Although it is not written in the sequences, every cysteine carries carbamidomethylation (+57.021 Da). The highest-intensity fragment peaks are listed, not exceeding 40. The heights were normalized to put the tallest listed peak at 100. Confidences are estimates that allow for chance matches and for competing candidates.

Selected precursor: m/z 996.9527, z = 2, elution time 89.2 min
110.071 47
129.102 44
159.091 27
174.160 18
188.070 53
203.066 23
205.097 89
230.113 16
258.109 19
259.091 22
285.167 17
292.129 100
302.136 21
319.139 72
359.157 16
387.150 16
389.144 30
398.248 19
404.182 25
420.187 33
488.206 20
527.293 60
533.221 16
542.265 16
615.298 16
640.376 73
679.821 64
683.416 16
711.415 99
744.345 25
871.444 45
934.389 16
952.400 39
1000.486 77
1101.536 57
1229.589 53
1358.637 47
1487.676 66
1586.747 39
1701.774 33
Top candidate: RQLELACETQEEVDSW, high
PTMs: only the fixed ones; Chemical formula: C83H129N23O32S; Theoretical neutral mass: 1991.8895 Da; Error: +0.7 ppm; Taxon: Homo sapiens; Precursor neutral mass: 1991.891 Da
Annotated peaks:
110.071 47 unassigned
129.102 44 unassigned
159.091 27 W immonium
174.160 18 unassigned
188.070 53 unassigned
203.066 23 internal DS
205.097 89 y1
230.113 16 internal TQ
258.109 19 internal QE
259.091 22 internal EE
285.167 17 b2
292.129 100 y2
302.136 21 internal VDS
319.139 72 unassigned
359.157 16 internal ETQ
387.150 16 internal QEE
389.144 30 y3-H2O
398.248 19 b3
404.182 25 unassigned
420.187 33 unassigned
488.206 20 unassigned
527.293 60 b4
533.221 16 unassigned
542.265 16 b9-H2O++
615.298 16 b10++
640.376 73 b5
679.821 64 b11++
683.416 16 a6
711.415 99 b6
744.345 25 b12++
871.444 45 b7
934.389 16 unassigned
952.400 39 unassigned
1000.486 77 b8
1101.536 57 b9
1229.589 53 b10
1358.637 47 b11
1487.676 66 b12
1586.747 39 b13
1701.774 33 b14

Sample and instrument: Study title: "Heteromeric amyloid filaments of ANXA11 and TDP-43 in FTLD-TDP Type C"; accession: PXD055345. Organism: Homo sapiens. The proteins had been digested by chymotrypsin. Acquired on Q Exactive Plus with HCD.